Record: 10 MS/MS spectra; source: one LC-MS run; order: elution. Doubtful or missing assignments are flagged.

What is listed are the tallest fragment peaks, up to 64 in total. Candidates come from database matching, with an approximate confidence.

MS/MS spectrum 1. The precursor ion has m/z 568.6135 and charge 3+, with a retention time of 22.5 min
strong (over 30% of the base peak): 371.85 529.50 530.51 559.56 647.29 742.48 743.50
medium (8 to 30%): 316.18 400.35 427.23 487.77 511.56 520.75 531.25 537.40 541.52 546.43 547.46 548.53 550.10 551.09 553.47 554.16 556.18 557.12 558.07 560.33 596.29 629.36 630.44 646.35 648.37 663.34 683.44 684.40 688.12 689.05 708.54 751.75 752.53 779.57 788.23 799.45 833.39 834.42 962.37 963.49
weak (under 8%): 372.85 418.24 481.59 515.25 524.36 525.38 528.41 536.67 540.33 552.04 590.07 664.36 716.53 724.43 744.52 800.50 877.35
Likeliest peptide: [Carbamidomethyl]-GSKDSDWEPVKEAAK, probability 65%; else other, probability 35%
Fragment ions: {"y7++": 371.85, "y4": 418.24, "b4-H2O or y8-H2O++": 427.23, "b5-NH3": 515.25, "y5-H2O": 528.41, "y9++": 529.50, "b9++": 530.51, "y5": 546.43, "y11++": 630.44, "b6": 647.29, "b6 M+1": 648.37, "y12++": 688.12, "b12++": 708.54, "y7-H2O": 724.43, "y7": 742.48, "y7 M+1": 743.50, "b14++": 779.57, "b7": 833.39, "b7 M+1": 834.42, "b8": 962.37, "b8 M+1": 963.49}

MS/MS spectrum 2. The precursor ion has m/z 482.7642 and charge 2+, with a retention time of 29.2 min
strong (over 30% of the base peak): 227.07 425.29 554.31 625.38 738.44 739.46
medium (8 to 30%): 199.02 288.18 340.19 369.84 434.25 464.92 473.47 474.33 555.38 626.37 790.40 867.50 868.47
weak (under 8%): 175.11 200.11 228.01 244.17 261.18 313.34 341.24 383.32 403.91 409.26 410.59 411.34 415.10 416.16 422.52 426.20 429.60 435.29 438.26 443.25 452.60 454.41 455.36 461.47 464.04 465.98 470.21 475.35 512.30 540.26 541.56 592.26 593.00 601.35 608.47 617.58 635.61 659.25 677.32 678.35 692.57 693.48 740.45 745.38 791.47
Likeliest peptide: PELAEHLR, probability 99%
PTMs: none | Error: +0.1 ppm | Backbone bonds with an ion: 7 of 7 | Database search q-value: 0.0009
Fragment ions: {"y1": 175.11, "a2": 199.02, "b2": 227.07, "y2": 288.18, "b3": 340.19, "y6++": 369.84, "b4": 411.34, "y3": 425.29, "y3 M+1": 426.20, "y7++": 434.25, "a5": 512.30, "b5": 540.26, "y4": 554.31, "y4 M+1": 555.38, "y5": 625.38, "y5 M+1": 626.37, "b6-H2O": 659.25, "b6": 677.32, "y6": 738.44, "y6 M+1": 739.46, "b7": 790.40, "b7 M+1": 791.47, "y7": 867.50, "y7 M+1": 868.47}

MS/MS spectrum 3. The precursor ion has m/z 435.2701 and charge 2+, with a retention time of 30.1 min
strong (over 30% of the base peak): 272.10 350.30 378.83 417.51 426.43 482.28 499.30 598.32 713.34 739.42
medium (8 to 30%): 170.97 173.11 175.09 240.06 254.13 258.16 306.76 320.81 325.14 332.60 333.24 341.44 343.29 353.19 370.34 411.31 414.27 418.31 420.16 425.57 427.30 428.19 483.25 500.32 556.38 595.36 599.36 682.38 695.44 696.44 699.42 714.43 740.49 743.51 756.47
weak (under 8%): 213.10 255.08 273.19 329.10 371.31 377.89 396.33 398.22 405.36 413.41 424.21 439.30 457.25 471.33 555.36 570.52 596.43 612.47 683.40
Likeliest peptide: LGSIARPR, probability 99%
PTMs: none | Error: +1.6 ppm | Backbone bonds with an ion: 7 of 7 | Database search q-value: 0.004
Fragment ions: {"b2": 170.97, "y1": 175.09, "b3-H2O": 240.06, "y2-H2O": 254.13, "b3": 258.16, "y2": 272.10, "y5++": 306.76, "y6++": 350.30, "b4-H2O": 353.19, "y7++": 378.83, "a5": 414.27, "b5-H2O": 424.21, "prec-H2O++": 426.43, "y3": 428.19, "y4-NH3": 482.28, "y4-NH3 M+1": 483.25, "y4": 499.30, "y4 M+1": 500.32, "y5-NH3": 595.36, "y5-NH3 M+1": 596.43, "b6": 598.32, "b6 M+1": 599.36, "y5": 612.47, "y6-NH3": 682.38, "y6-NH3 M+1": 683.40, "b7": 695.44, "y6": 699.42, "y7-NH3": 739.42, "y7-NH3 M+1": 740.49, "y7": 756.47}

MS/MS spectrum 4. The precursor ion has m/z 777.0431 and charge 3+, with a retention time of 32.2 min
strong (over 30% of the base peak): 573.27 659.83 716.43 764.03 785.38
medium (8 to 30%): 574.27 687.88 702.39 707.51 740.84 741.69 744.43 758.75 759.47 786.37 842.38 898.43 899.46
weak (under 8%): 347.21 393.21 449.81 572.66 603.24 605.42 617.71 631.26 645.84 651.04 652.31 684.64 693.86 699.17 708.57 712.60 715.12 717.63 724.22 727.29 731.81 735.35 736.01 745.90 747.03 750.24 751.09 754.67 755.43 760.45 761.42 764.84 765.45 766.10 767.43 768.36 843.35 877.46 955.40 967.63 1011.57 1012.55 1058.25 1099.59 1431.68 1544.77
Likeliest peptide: GFQSIH[Carbamidomethyl]ESDM[Oxidation]LLLPDPETAR, probability 45%; else [Carbamidomethyl]-GFQSIHESDM[Oxidation]LLLPDPETAR, probability 20%; else other, probability 35%
Fragment ions for the first candidate: {"y3": 347.21, "y7++": 393.21, "y8++": 449.81, "y5": 573.27, "y5 M+1": 574.27, "b10++": 603.24, "b11++": 659.83, "y12++": 693.86, "b12-H2O++": 707.51, "b12++": 716.43, "b6": 727.29, "b13-H2O++": 764.03, "y7-H2O": 767.43, "y7": 785.38, "y7 M+1": 786.37, "y8": 898.43, "y8 M+1": 899.46, "y16++": 955.40, "y9": 1011.57, "b9": 1058.25, "b12": 1431.68, "b13": 1544.77}

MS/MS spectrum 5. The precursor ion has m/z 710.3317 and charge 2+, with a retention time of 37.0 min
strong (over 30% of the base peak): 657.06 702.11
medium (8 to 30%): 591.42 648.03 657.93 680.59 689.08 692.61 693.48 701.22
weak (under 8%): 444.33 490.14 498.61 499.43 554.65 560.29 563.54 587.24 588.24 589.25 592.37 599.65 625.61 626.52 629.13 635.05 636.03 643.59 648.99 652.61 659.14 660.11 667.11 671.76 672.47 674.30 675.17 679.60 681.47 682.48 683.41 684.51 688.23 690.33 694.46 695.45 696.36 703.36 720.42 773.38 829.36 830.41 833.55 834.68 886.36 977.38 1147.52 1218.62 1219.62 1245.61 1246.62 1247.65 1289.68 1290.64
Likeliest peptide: YLEQLEFGLVR with an iron(III) ion in place of three protons (+52.911 Da) (unlocalised), probability 60%; else other, probability 40%
Fragment ions: {"y4": 444.33, "b4": 587.24, "y5": 591.42, "y5 M+1": 592.37, "prec-H2O++": 701.22, "y6-NH3": 703.36, "b6": 829.36, "y7": 833.55, "y7 M+1": 834.68, "b10": 1245.61}

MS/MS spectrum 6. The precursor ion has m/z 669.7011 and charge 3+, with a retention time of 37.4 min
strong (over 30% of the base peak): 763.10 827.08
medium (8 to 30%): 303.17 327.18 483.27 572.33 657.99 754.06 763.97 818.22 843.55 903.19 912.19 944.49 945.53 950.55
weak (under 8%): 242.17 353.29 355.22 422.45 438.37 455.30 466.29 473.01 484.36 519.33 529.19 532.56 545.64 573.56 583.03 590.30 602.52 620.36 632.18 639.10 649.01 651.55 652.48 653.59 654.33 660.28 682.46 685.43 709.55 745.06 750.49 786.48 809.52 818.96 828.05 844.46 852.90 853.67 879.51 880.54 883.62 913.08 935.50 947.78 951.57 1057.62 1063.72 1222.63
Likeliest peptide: LAGLQPVAEALTGT[Dehydrated]IATDQR, probability 70%; else LAGLQPVAEALTGTIAT[Dehydrated]DQR, probability 5%; else other, probability 25%
Fragment ions for the first candidate: {"b3": 242.17, "y2": 303.17, "a4": 327.18, "b4": 355.22, "a5": 455.30, "b5-NH3": 466.29, "b5": 483.27, "b5 M+1": 484.36, "y4": 519.33, "y10++": 529.19, "y5-H2O": 572.33, "b12++": 583.03, "y5": 590.30, "y6-H2O": 685.43, "b15++": 709.55, "b16++": 745.06, "b8": 750.49, "y15-H2O++": 754.06, "y15++": 763.10, "y16-H2O++": 818.22, "y16++": 827.08, "y8": 843.55, "y8 M+1": 844.46, "b9": 879.51, "b9 M+1": 880.54, "y17++": 883.62, "y18-H2O++": 903.19, "y18++": 912.19, "y9": 944.49, "y9 M+1": 945.53, "b10": 950.55, "b10 M+1": 951.57, "y10": 1057.62, "b11": 1063.72}

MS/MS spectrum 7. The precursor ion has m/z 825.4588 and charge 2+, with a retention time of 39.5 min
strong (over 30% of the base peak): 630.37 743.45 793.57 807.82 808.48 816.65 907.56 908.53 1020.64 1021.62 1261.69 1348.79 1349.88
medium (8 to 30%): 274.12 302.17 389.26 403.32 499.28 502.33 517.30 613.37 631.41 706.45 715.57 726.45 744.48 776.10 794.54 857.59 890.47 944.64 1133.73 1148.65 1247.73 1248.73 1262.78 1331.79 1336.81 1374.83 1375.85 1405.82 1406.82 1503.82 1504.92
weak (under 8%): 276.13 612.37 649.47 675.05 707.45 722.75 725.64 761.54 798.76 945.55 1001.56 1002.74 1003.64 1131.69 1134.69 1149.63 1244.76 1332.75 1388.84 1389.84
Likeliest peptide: [Carbamidomethyl]-MLTNLINSGFILEK, probability 30%; else other, probability 70%
Fragment ions: {"a2": 274.12, "y2": 276.13, "b2": 302.17, "y3": 389.26, "b3": 403.32, "b4-H2O": 499.28, "y4": 502.33, "b4": 517.30, "b5-H2O": 612.37, "b5-NH3": 613.37, "b5": 630.37, "y5": 649.47, "y12++": 675.05, "y6": 706.45, "y6 M+1": 707.45, "b6-NH3": 726.45, "b6": 743.45, "b6 M+1": 744.48, "y7": 793.57, "y7 M+1": 794.54, "prec-H2O++": 816.65, "b7": 857.59, "y8-NH3": 890.47, "y8": 907.56, "y8 M+1": 908.53, "b8": 944.64, "b8 M+1": 945.55, "b9": 1001.56, "y9-H2O": 1002.74, "y9": 1020.64, "y9 M+1": 1021.62, "b10-NH3": 1131.69, "y10": 1133.73, "y10 M+1": 1134.69, "b10": 1148.65, "b10 M+1": 1149.63, "b11-NH3": 1244.76, "y11": 1247.73, "y11 M+1": 1248.73, "b11": 1261.69, "b11 M+1": 1262.78, "y12-NH3": 1331.79, "y12-NH3 M+1": 1332.75, "y12": 1348.79, "y12 M+1": 1349.88, "b12": 1374.83, "b12 M+1": 1375.85, "b13": 1503.82, "b13 M+1": 1504.92}

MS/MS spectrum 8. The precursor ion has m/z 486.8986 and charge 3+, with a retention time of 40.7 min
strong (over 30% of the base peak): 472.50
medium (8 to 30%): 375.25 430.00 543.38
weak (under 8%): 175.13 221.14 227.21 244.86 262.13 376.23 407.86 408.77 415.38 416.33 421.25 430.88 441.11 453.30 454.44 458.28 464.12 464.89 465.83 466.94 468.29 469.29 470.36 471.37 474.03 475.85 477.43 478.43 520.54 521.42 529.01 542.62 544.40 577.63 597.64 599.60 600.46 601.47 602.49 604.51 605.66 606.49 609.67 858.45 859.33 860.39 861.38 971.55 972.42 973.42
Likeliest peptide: TFGELEQLLLSR + an iron(III) ion in place of three protons (+52.911 Da) (site open), probability 90%
Fragment ions: {"y2": 262.13, "y3": 375.25, "y3 M+1": 376.23, "y7++ or b7++": 430.00, "y4-H2O": 470.36, "b10++": 599.60, "y5": 601.47, "y5 M+1": 602.49}

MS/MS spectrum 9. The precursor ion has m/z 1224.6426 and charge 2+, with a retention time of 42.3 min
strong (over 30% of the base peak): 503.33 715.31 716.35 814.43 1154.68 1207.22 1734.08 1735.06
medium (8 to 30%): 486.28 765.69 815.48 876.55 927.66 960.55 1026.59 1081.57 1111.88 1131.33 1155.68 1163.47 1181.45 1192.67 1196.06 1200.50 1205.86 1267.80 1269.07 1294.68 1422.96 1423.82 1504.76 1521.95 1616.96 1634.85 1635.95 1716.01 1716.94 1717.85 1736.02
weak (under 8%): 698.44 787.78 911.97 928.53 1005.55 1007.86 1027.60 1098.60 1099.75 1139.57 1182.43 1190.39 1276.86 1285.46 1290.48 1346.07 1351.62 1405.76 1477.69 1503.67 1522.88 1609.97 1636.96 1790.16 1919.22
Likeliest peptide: ELTADPLVDQVIGAVIVPDQGE[Methyl]R, probability 80%; else other, probability 20%
Fragment ions: {"y4-NH3": 486.28, "y4": 503.33, "y6-NH3": 698.44, "y6": 715.31, "y6 M+1": 716.35, "y7": 814.43, "y7 M+1": 815.48, "y8": 927.66, "y8 M+1": 928.53, "y9": 1026.59, "y9 M+1": 1027.60, "y11": 1154.68, "y11 M+1": 1155.68, "b11-H2O": 1163.47, "b11": 1181.45, "b11 M+1": 1182.43, "y12": 1267.80, "b12-H2O": 1276.86, "b12": 1294.68, "b13": 1351.62, "b14-NH3": 1405.76, "b14": 1422.96, "b15-H2O": 1503.67, "b15-NH3": 1504.76, "b15": 1521.95, "b15 M+1": 1522.88, "y15": 1609.97, "b16-H2O": 1616.96, "b16": 1634.85, "b16 M+1": 1635.95, "b17-H2O": 1716.01, "b17-NH3": 1716.94, "b17-NH3 M+1": 1717.85, "b17": 1734.08, "b17 M+1": 1735.06, "y18": 1919.22}

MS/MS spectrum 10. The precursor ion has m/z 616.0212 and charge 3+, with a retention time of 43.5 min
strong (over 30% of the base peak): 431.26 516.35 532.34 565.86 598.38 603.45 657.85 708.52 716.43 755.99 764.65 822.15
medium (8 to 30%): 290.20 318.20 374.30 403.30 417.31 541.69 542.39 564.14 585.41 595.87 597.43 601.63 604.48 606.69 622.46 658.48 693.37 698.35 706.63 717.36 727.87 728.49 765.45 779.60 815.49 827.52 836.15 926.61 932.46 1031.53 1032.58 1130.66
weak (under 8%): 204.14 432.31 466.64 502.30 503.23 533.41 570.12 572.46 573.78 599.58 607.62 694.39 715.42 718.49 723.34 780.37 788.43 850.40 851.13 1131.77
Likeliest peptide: [Carbamidomethyl]-FIVFEAPAVVLATGGIGK, probability 70%; else other, probability 30%
Fragment ions: {"y2": 204.14, "a2": 290.20, "b2": 318.20, "y4": 374.30, "b3": 417.31, "y5": 431.26, "y5 M+1": 432.31, "b9++": 516.35, "y6": 532.34, "y6 M+1": 533.41, "y12++": 541.69, "b10++": 565.86, "y7-H2O": 585.41, "y7": 603.45, "y7 M+1": 604.48, "b11++": 622.46, "b12++": 657.85, "b5": 693.37, "b5 M+1": 694.39, "y8-H2O": 698.35, "y15-H2O++": 706.63, "b13++": 708.52, "y15++": 715.42, "y8": 716.43, "y8 M+1": 717.36, "y9": 815.49, "b16++": 822.15, "b17++": 850.40, "b8": 932.46, "b9": 1031.53, "b9 M+1": 1032.58, "b10": 1130.66, "b10 M+1": 1131.77}

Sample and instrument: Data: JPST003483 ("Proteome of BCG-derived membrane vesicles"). Sampled organism(s): Mycobacterium tuberculosis variant bovis BCG. Sample details: strain: BCG; material: membrane vesicles; extract: SDS-PAGE in-gel tryptic digest. Enzymatic digestion was performed using trypsin. Note that the instrument was LTQ Orbitrap Velos Pro. Expect fragment mass errors of up to 0.5 m/z.